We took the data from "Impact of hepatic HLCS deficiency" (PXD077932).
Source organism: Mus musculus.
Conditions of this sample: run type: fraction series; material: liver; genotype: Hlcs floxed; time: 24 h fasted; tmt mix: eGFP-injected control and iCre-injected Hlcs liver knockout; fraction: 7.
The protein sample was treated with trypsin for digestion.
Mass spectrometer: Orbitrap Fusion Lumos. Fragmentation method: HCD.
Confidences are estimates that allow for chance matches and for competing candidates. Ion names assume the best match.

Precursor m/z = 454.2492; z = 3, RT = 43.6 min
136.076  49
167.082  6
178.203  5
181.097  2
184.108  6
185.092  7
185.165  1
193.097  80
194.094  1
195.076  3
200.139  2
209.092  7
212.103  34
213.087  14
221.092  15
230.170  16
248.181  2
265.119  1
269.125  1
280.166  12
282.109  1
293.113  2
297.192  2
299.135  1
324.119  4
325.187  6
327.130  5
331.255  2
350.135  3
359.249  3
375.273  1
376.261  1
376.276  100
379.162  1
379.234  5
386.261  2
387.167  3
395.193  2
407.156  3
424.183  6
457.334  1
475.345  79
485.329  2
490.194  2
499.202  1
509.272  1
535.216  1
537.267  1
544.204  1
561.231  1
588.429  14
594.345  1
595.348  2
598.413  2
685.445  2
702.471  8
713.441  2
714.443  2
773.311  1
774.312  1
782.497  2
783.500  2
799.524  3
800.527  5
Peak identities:
376.28	y1
475.35	y2
588.43	y3
702.47	y4
799.52	y5
221.09	b2
350.14	b3
773.31	b7
359.25	y1-17
457.33	y2-18
685.45	y4-17
782.50	y5-17
544.20	b5-18
193.10	a2
184.11	int PN-28
185.09	int PD-28
212.10	int PN
213.09	int PD
265.12	int YE-28
293.11	int YE
325.19	int PNI
327.13	int DPN
424.18	int PDPN
537.27	int PDPNI
136.08	imm. Y
230.17	whole tag
Proposed peptide: GYEPDPNIVK[TMT6plex]
Estimated probability: 99%
Share of listed intensity explained: 82%
Bond coverage: 7 of 9
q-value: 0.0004
Protein: Ornithine transcarbamylase, mitochondrial (Otc, P11725)
Location: 222-231
Organism: Mus musculus
Observed mass: 1359.726 Da